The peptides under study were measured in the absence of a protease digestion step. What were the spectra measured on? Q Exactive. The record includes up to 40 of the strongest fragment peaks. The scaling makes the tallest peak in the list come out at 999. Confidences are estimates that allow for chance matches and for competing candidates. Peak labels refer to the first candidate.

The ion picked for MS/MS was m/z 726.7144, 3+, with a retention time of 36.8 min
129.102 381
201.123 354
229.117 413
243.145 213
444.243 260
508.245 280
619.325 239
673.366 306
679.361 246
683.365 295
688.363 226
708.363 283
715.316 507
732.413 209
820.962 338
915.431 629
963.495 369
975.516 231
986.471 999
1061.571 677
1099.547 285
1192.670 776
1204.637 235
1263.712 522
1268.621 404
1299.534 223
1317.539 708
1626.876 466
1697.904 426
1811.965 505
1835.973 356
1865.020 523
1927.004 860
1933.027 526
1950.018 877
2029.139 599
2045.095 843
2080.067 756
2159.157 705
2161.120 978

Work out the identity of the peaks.
y6 at 715.316, y8 +SL at 915.431, y9 +A at 986.471, y10 +L at 1099.547, y16 at 1835.973, y17 +N at 1950.018, y17++ at 975.516, b2 +VE at 229.117, b10 at 1192.670, b11 +A at 1263.712, b13++ +SL at 732.413, b14 +Y at 1626.876, b15 +A at 1697.904, b16 +N at 1811.965, b17++ +N at 963.495, b9-H2O at 1061.571, a2 at 201.123, internal-NK at 243.145

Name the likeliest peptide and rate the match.
VENKETLKHLASLYANNHP - 99%